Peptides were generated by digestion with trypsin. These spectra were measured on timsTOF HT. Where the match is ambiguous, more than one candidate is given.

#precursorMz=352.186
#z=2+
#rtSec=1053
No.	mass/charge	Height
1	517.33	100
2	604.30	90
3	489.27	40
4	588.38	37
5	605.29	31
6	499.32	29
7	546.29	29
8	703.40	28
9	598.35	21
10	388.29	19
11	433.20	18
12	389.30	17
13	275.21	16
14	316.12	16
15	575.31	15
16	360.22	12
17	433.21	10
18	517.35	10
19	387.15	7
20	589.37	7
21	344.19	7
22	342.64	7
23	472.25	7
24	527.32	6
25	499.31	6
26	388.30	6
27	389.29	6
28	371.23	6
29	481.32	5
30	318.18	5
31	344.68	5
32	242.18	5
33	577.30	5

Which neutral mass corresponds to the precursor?
The value is 702.357 Da, the product of (m/z − 1.00728) and 2.

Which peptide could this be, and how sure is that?
VDEAAAK
Probability: 90%

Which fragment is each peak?
316.12: DEA internal, 360.22: y4, 387.15: DEAA internal, 489.27: y5, 604.30: y6

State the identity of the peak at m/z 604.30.
The m/z 604.30 peak is y6, meaning the last 6 residues (DEAAAK), charge 1+.

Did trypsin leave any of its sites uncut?
Missed cleavages: none.

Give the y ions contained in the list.
y4, y5 and y6.